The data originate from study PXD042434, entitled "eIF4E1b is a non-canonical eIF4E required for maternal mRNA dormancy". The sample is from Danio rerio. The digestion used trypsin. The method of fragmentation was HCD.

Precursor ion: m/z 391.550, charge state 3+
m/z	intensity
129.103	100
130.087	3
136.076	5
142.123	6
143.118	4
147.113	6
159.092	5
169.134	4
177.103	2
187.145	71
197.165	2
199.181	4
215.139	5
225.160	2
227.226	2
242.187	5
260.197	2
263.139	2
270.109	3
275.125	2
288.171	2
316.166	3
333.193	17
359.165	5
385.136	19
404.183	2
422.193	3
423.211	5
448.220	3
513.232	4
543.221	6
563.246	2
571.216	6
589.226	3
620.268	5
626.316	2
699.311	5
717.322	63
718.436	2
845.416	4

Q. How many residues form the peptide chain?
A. The peptide is 10 residues long.

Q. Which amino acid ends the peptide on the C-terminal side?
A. Residue: lysine (K).

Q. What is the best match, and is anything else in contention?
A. TIIKPGDDWK [secure]

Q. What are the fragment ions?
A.
m/z 129.103: y1-H2O
m/z 130.087: y1-NH3
m/z 147.113: y1
m/z 159.092: imm. W
m/z 187.145: a2
m/z 215.139: b2
m/z 242.187: int(IK)
m/z 270.109: int(PGD)
m/z 316.166: y2-NH3
m/z 333.193: y2
m/z 359.165: y6^2
m/z 385.136: int(PGDD)
m/z 423.211: y7^2
m/z 448.220: y3
m/z 563.246: y4
m/z 571.216: int(PGDDW)
m/z 620.268: y5
m/z 699.311: y6-H2O
m/z 717.322: y6
m/z 845.416: y7